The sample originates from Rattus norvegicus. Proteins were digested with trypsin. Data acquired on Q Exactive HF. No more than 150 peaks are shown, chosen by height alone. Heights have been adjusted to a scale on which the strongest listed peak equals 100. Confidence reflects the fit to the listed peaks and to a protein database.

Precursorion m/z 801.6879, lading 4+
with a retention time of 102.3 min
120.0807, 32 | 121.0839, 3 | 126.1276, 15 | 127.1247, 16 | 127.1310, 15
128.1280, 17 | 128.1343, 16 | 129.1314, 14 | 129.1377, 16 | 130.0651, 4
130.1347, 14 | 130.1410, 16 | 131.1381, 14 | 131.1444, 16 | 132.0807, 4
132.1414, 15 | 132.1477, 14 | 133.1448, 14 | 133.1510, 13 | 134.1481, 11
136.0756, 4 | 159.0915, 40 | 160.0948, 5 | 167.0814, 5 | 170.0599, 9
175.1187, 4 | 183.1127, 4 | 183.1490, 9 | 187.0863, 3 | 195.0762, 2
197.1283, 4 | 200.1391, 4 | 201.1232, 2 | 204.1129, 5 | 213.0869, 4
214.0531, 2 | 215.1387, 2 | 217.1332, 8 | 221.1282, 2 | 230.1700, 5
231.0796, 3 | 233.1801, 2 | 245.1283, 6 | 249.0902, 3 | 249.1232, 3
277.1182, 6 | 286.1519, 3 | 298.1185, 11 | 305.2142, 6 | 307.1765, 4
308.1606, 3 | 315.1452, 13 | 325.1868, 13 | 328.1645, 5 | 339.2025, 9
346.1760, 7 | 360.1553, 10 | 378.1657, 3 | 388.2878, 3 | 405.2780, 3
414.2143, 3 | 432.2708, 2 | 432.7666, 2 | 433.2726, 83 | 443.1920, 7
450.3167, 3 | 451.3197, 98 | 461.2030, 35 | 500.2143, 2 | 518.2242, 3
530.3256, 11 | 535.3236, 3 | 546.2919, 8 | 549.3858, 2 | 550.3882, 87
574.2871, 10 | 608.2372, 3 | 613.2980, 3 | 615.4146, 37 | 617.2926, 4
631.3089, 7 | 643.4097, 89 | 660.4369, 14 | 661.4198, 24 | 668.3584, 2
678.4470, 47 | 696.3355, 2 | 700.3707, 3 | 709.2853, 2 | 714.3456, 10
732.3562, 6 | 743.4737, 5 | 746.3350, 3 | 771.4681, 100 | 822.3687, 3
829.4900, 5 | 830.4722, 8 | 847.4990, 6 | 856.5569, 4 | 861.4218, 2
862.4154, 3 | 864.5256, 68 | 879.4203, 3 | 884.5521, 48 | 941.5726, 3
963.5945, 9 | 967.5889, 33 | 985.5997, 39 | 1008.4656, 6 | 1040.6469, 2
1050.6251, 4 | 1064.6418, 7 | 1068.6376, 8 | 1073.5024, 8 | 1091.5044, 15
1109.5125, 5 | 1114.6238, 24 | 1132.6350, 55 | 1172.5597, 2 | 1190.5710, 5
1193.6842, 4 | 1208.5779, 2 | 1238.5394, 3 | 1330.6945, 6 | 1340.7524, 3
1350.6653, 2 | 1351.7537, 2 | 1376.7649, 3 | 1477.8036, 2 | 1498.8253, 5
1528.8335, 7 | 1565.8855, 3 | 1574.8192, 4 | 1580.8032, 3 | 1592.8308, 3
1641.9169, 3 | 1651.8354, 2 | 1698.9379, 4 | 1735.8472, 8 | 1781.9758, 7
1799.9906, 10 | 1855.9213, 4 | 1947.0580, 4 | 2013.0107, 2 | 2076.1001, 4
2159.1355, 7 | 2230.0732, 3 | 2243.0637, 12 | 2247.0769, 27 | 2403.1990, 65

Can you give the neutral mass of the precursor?
In daltons, 3202.722, from (m/z − 1.00728) × 4.

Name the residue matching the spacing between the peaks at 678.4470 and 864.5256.
The distance between the peaks is 186.0786, which fits the residue mass of tryptophan (W), 186.0793.

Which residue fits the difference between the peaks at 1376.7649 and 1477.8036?
Between the peaks lies a gap of 101.0387, matching threonine (T), for which the residue mass is 101.0477.

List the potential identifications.
[TMTpro]-QPIQITM[Oxidation]PFTDIGTFETVWQVK[TMTpro]
Certainty: almost certain, 99%

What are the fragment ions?
m/z 120.0807: imm(F)
m/z 121.0839: imm(F) 13C
m/z 126.1276: reporter
m/z 127.1247: reporter
m/z 127.1310: reporter
m/z 128.1280: reporter
m/z 128.1343: reporter
m/z 129.1314: reporter
m/z 129.1377: reporter
m/z 130.1347: reporter
m/z 130.1410: reporter
m/z 131.1381: reporter
m/z 131.1444: reporter
m/z 132.1414: reporter
m/z 132.1477: reporter
m/z 133.1448: reporter
m/z 133.1510: reporter
m/z 134.1481: reporter
m/z 159.0915: imm(W)
m/z 160.0948: imm(W) 13C
m/z 183.1127: internal TV-H2O
m/z 197.1283: internal IT-H2O
m/z 201.1232: internal TV
m/z 215.1387: internal IT
m/z 217.1332: internal PF-CO
m/z 221.1282: internal FT-CO
m/z 231.0796: internal TM[Oxidation]-H2O
m/z 245.1283: internal PF
m/z 249.0902: internal TM[Oxidation]
m/z 249.1232: internal FT
m/z 277.1182: internal FE
m/z 305.2142: cleaved tag
m/z 315.1452: internal WQ
m/z 328.1645: internal PFT-H2O
m/z 339.2025: internal PIQ
m/z 346.1760: internal PFT
m/z 360.1553: internal TFE-H2O
m/z 378.1657: internal TFE
m/z 405.2780: a(1)
m/z 414.2143: internal VWQ
m/z 432.7666: y(4)^2
m/z 433.2726: b(1)
m/z 451.3197: y(1)
m/z 461.2030: internal PFTD
m/z 530.3256: b(2)
m/z 550.3882: y(2)
m/z 574.2871: internal PFTDI
m/z 615.4146: a(3)
m/z 631.3089: internal PFTDIG
m/z 643.4097: b(3)
m/z 660.4369: y(3)-H2O
m/z 661.4198: y(3)-NH3
m/z 678.4470: y(3)
m/z 700.3707: internal PIQITM[Oxidation]
m/z 743.4737: a(4)
m/z 771.4681: b(4)
m/z 847.4990: y(4)-NH3
m/z 856.5569: a(5)
m/z 864.5256: y(4)
m/z 884.5521: b(5)
m/z 963.5945: y(5)
m/z 967.5889: b(6)-H2O
m/z 985.5997: b(6)
m/z 1064.6418: y(6)
m/z 1068.6376: b(7)-CH4SO
m/z 1114.6238: b(7)-H2O
m/z 1132.6350: b(7)
m/z 1193.6842: y(7)
m/z 1340.7524: y(8)
m/z 1376.7649: b(9)
m/z 1477.8036: b(10)
m/z 1498.8253: y(10)
m/z 1528.8335: b(11)-CH4SO
m/z 1574.8192: b(11)-H2O
m/z 1592.8308: b(11)
m/z 1641.9169: b(12)-CH4SO
m/z 1698.9379: b(13)-CH4SO
m/z 1799.9906: b(14)-CH4SO
m/z 1947.0580: b(15)-CH4SO
m/z 2076.1001: b(16)-CH4SO

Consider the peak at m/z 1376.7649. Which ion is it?
m/z 1376.7649, ion b(9), the first 9 residues (QPIQITMPF), charge 1+.

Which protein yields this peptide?
CB1 cannabinoid receptor-interacting protein 1 (Cnrip1, Q5M7A7), residues 103 to 124.

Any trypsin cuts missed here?
Zero missed sites.